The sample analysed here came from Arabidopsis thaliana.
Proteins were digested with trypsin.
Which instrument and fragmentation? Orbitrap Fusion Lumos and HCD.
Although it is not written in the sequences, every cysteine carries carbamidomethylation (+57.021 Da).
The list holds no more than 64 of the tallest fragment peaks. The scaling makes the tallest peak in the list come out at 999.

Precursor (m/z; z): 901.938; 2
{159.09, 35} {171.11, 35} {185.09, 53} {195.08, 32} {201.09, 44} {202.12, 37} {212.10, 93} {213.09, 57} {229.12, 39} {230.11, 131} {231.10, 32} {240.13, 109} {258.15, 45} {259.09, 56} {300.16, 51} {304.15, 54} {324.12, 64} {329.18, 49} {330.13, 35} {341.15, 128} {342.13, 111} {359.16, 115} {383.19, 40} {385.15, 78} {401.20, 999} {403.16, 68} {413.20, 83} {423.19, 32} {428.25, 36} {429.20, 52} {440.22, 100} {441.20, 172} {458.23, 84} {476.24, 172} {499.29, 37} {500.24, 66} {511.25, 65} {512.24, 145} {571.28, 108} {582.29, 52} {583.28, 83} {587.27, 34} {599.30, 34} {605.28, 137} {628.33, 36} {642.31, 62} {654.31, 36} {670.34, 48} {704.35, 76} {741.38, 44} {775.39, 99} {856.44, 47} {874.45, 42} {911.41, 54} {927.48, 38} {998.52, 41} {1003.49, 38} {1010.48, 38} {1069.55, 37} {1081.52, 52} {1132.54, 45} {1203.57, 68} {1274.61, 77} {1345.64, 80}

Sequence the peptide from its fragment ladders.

The precursor at m/z 901.938, charge 2+, has a neutral mass of 1801.861 Da.

y series read C-terminus first; origin at water plus a proton (19.018):
y? 476.24: +457.22 = a gap that this step does not resolve
y? 605.28: +129.04 = E
y? 704.35: +99.07 = V
y? 775.39: +71.04 = A
y? 874.45: +99.06 = V
y? 1003.49: +129.04 = E
y? 1132.54: +129.05 = E
y? 1203.57: +71.03 = A
y? 1274.61: +71.04 = A
y? 1345.64: +71.03 = A
From the end of the y ladder to the whole peptide (MH+): 457.23 = a gap that this step does not resolve

b series, reading in from the N-terminus, initial value a proton (1.007):
b2 230.11: +229.10 = possibly Q + T (order not shown)
b3 359.16: +129.05 = E
b4 458.23: +99.07 = V

That gives {229.10}EVAAAEEVAVE{457.22}; these steps do not settle the rest.

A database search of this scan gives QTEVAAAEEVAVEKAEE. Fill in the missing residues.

QT accounts for the 229.10 gap (calc. 229.106).
KAEE accounts for the 457.22 gap (calc. 457.217).
Peptide mass: 1801.858 Da (calculated).

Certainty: 99%
Fragment annotation: int VA (171.11), int AE (201.09), a2 (202.12), b2-H2O (212.10), b2-NH3 (213.09), int EV (229.12), b2 (230.11), int TE (231.10), int EK-H2O (240.13), int EK (258.15), y2-H2O (259.09), int EVA (300.16), int EKA (329.18), y3-H2O (330.13), b3-H2O (341.15), b3-NH3 (342.13), b3 (359.16), int TEVA (401.20), int AVEK (428.25), int AEEV (429.20), b4-H2O (440.22), b4-NH3 (441.20), b4 (458.23), y4 (476.24), b5-H2O (511.25), b5-NH3 (512.24), b6-H2O (582.29), b6-NH3 (583.28), y5-H2O (587.27), y5 (605.28), b7-NH3 (654.31), y6 (704.35), y7 (775.39), y8-H2O (856.44), y8 (874.45), b9-H2O (911.41), y9 (1003.49), b10-H2O (1010.48), b11-H2O (1081.52), y10 (1132.54), y11 (1203.57), y12 (1274.61), y13 (1345.64)